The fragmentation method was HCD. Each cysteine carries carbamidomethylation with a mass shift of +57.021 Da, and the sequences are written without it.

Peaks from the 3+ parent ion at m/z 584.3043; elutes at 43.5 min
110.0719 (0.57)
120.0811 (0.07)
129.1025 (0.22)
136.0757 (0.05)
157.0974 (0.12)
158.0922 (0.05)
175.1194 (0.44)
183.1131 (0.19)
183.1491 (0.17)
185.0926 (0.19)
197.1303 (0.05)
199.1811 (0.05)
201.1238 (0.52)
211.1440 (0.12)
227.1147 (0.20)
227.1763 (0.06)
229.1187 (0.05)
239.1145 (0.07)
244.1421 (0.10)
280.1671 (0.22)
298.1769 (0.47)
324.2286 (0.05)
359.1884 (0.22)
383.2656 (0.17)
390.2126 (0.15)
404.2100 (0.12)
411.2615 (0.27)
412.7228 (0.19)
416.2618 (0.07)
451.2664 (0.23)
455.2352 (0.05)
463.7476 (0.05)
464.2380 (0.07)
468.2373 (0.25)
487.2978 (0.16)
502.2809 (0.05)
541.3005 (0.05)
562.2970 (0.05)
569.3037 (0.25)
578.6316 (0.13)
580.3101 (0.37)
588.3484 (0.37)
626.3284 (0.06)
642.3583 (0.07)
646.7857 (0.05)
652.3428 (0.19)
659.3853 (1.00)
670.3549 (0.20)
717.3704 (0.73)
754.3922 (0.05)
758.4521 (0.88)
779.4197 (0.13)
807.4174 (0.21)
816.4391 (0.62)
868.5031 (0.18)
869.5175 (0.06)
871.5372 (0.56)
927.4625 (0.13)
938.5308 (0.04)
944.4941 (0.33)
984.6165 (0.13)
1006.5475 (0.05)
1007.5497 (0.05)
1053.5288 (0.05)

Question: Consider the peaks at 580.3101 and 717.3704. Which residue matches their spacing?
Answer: A gap of 137.0603 fits histidine (H), residue mass 137.0589.

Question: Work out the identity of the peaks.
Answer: 175.12 [y1], 451.27 [y3], 580.31 [y4], 717.37 [y5], 359.19 [y5²⁺], 816.44 [y6], 944.49 [y7], 754.39 [y12²⁺], 244.14 [b2], 569.30 [b5], 670.35 [b6], 807.42 [b7], 404.21 [b7²⁺], 468.24 [b8²⁺], 158.09 [y1-NH3], 562.30 [y4-H2O], 927.46 [y7-NH3], 463.75 [y7-H2O²⁺], 464.24 [y7-NH3²⁺], 227.11 [b2-NH3], 652.34 [b6-H2O], 642.36 [a6], 779.42 [a7], 578.63 [p-NH3³⁺], 197.13 [internal PV], 201.12 [internal VE-CO], 229.12 [internal VE], 239.11 [internal TH], 110.07 [imm(H)], 136.08 [imm(Y)]

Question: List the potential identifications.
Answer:
1) SRPVETHQVHEYLR 99%

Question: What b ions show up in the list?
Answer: b2, b5, b6, b7 and b8.